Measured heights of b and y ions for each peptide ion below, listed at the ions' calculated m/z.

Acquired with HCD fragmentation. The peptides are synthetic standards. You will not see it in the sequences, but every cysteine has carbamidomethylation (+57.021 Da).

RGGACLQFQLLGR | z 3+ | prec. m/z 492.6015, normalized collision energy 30
175.119 [9] <y1>
229.658 [1] <y4^2>
232.140 [19] <y2>
251.613 [16] <b5^2>
271.151 [1] <b3>
308.155 [14] <b6^2>
342.188 [14] <b4>
345.224 [32] <y3>
367.221 [3] <y6^2>
372.185 [6] <b7^2>
445.719 [6] <b8^2>
458.309 [56] <y4>
502.219 [100] <b5>
509.748 [1] <b9^2>
566.290 [2] <b10^2>
586.367 [53] <y5>
615.303 [44] <b6>
733.436 [87] <y6>
743.362 [54] <b7>
861.494 [16] <y7>
890.430 [8] <b8>
974.578 [2] <y8>
1018.489 [5] <b9>
1131.573 [1] <b10>

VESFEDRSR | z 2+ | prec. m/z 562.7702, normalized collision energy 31
175.119 [13] <y1>
229.118 [30] <b2>
262.151 [9] <y2>
267.143 [13] <y4^2>
316.150 [9] <b3>
331.664 [1] <y5^2>
405.199 [6] <y6^2>
418.252 [28] <y3>
448.715 [100] <y7^2>
463.219 [1] <b4>
513.236 [19] <y8^2>
533.279 [6] <y4>
592.261 [2] <b5>
662.322 [3] <y5>
707.288 [7] <b6>
809.390 [3] <y6>
863.389 [4] <b7>
896.422 [10] <y7>
950.421 [4] <b8>
1025.465 [3] <y8>

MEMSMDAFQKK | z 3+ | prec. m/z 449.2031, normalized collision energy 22
147.113 [2] <y1>
261.090 [25] <b2>
275.208 [1] <y2>
275.671 [1] <y4^2>
311.190 [9] <y5^2>
368.703 [1] <y6^2>
392.131 [2] <b3>
403.266 [2] <y3>
434.223 [4] <y7^2>
477.739 [18] <y8^2>
479.163 [2] <b4>
543.260 [100] <y9^2>
550.335 [5] <y4>
607.781 [78] <y10^2>
610.203 [1] <b5>
621.372 [6] <y5>
725.230 [2] <b6>
736.399 [6] <y6>
796.267 [1] <b7>
867.439 [3] <y7>
954.471 [6] <y8>

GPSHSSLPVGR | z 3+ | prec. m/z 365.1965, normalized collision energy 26
155.081 [1] <b2>
175.119 [7] <y1>
190.090 [1] <b4^2>
214.634 [67] <y4^2>
232.140 [15] <y2>
271.176 [1] <y5^2>
277.122 [2] <b6^2>
331.209 [30] <y3>
379.172 [2] <b4>
382.190 [2] <b8^2>
426.738 [1] <y8^2>
428.262 [100] <y4>
466.204 [1] <b5>
470.254 [2] <y9^2>
541.346 [1] <y5>
553.237 [8] <b6>
666.321 [12] <b7>
715.410 [2] <y7>

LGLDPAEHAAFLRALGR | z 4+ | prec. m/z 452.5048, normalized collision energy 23
171.113 [13] <b2>
284.197 [3] <b3>
371.221 [2] <y10^3>
399.224 [7] <b4>
414.235 [1] <y11^3>
417.211 [1] <b8^2>
437.914 [2] <y12^3>
452.280 [19] <y8^2>
470.265 [92] <y13^3>
487.798 [4] <y9^2>
508.607 [37] <y14^3>
546.302 [25] <y15^3>
556.328 [6] <y10^2>
565.309 [100] <y16^3>
567.314 [1] <b6>
620.849 [4] <y11^2>
656.368 [3] <y12^2>
696.375 [1] <b13^2>
704.894 [16] <y13^2>
762.408 [6] <y14^2>

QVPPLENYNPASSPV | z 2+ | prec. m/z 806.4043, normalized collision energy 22
215.139 [100] <y2>
228.134 [5] <b2>
302.171 [23] <y3>
389.203 [4] <y4>
557.293 [20] <y6>
664.366 [3] <b6>
671.336 [2] <y7>
778.409 [2] <b7>
941.473 [4] <b8>
1055.516 [24] <b9>
1223.605 [8] <b11>
1310.638 [8] <b12>
1384.674 [3] <y13>
1397.670 [27] <b13>

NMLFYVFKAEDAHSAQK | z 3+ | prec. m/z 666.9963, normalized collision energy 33
147.113 [100] <y1>
246.091 [75] <b2>
275.171 [60] <y2>
346.208 [15] <y3>
359.175 [71] <b3>
433.241 [40] <y4>
542.773 [21] <y10^2>
570.299 [17] <y5>
616.307 [63] <y11^2>
641.337 [46] <y6>
665.841 [20] <y12^2>
747.373 [70] <y13^2>
756.363 [13] <y7>
820.907 [48] <y14^2>
877.449 [63] <y15^2>
885.406 [20] <y8>
956.443 [72] <y9>
1084.538 [51] <y10>
1231.607 [49] <y11>

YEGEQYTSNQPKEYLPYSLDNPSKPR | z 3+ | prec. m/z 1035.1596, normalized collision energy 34
175.119 [6] <y1>
272.172 [16] <y2>
293.113 [30] <b2>
350.135 [16] <b3>
400.267 [3] <y3>
479.177 [9] <b4>
507.272 [3] <y9^2>
584.352 [24] <y5>
607.236 [6] <b5>
637.330 [22] <y11^2>
698.394 [51] <y6>
770.299 [4] <b6>
813.421 [18] <y7>
926.505 [9] <y8>
952.499 [10] <y16^2>
1013.537 [19] <y9>
1117.066 [7] <y19^2>
1167.590 [13] <y20^2>
1176.601 [17] <y10>
1200.480 [6] <b10>
1249.122 [9] <y21^2>
1273.654 [100] <y11>
1386.738 [13] <y12>
1406.183 [11] <y24^2>
1425.628 [4] <b12>
1470.704 [4] <y25^2>
1549.801 [8] <y13>
1678.844 [7] <y14>

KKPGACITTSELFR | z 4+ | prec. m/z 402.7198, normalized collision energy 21
129.102 [18] <b2^2>
175.119 [20] <y1>
218.139 [11] <y3^2>
257.197 [4] <b2>
286.162 [4] <b8^3>
321.673 [3] <b6^2>
322.187 [73] <y2>
326.177 [5] <y5^2>
378.215 [13] <b7^2>
428.739 [17] <b8^2>
435.271 [100] <y3>
479.263 [32] <b9^2>
482.309 [2] <b5>
522.779 [26] <b10^2>
564.314 [46] <y4>
587.300 [47] <b11^2>
642.339 [2] <b6>
643.842 [3] <b12^2>
651.346 [26] <y5>
752.394 [6] <y6>
755.423 [2] <b7>